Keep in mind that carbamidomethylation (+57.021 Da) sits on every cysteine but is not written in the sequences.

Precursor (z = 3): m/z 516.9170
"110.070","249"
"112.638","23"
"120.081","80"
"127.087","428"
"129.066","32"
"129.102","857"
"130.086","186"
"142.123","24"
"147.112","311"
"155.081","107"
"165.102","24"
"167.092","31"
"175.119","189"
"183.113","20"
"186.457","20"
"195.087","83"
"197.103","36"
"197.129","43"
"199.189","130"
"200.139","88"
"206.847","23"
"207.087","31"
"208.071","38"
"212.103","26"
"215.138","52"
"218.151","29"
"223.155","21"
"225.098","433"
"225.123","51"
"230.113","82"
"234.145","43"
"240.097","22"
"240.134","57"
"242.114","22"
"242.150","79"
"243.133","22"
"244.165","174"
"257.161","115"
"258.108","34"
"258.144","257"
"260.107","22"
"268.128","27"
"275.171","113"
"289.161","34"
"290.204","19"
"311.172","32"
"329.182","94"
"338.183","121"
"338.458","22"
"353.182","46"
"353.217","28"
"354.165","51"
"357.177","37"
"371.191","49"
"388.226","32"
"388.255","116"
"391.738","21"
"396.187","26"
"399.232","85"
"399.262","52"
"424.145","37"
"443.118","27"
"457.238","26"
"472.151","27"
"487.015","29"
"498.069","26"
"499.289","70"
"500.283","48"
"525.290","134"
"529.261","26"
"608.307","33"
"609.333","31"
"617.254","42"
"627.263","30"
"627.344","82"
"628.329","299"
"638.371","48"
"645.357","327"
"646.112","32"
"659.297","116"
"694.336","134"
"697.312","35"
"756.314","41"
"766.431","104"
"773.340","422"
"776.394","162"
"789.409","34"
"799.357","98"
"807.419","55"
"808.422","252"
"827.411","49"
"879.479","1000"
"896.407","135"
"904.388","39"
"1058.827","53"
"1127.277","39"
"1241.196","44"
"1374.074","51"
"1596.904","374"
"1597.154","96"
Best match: AKEAGSDNMQELQK
P(correct): 99%
Theoretical neutral mass: 1547.7250 Da; Matched intensity: 38%; Bond coverage: 9 of 13; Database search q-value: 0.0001; Protein: Hsp90 chaperone protein kinase-targeting subunit (G4LZY4); Protein positions: 73-86; Organism: Schistosoma mansoni
Annotated peaks: 147.112 y1, 275.171 y2, 388.255 y3, 645.357 y5, 776.394 y6, 200.139 b2, 329.182 b3, 457.238 b5, 659.297 b7, 773.340 b8, 904.388 b9, 129.102 y1-18, 130.086 y1-17, 257.161 y2-18, 258.144 y2-17, 499.289 y4-18, 627.344 y5-18, 628.329 y5-17, 183.113 b2-17, 311.172 b3-18, 756.314 b8-17, 240.097 internal EAG-18, 258.108 internal EAG, 353.182 internal QEL-18, 371.191 internal QEL

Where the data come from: Biological source: Schistosoma mansoni. Recorded for this sample: material: esophageal fragment; time: adult, 45 days after mouse infection. enzyme=trypsin.